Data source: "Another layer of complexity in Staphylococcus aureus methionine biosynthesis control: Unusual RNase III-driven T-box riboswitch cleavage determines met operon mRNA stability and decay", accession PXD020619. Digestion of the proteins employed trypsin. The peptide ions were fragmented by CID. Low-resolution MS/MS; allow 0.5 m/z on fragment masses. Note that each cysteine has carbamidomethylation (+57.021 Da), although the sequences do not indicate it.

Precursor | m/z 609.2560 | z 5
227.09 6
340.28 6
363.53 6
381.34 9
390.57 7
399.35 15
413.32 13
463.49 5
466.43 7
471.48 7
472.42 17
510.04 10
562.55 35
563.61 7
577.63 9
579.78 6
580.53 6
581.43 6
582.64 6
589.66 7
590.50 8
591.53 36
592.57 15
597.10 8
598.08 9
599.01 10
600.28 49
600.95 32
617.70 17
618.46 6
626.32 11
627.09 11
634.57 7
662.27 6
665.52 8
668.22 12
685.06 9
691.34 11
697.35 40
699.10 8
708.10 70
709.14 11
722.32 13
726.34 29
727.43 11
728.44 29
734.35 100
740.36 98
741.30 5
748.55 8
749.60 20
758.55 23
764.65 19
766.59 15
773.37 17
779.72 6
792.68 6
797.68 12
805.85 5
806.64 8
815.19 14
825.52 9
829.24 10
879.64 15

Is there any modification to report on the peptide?
None to report.

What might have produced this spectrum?
DTHENEVESTDEEIYQSEDNHQEHK
Match confidence: confident
Not ruled out: none

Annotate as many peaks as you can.
562.55 -> y9++, 626.32 -> y10++, 764.65 -> y12++, 668.22 -> y16+++, 697.35 -> y17+++, 740.36 -> y18+++, 597.10 -> b5, 726.34 -> b6, 825.52 -> b7, 758.55 -> b13++, 815.19 -> b14++, 413.32 -> y3 or b7++, 727.43 -> b6 isotope

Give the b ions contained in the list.
b5, b6, b7, b13 and b14.

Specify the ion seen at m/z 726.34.
The identity of the m/z 726.34 peak is b6: the first 6 residues (DTHENE), charge 1+.

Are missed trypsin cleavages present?
No.

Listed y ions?
y9, y10, y12, y16, y17 and y18.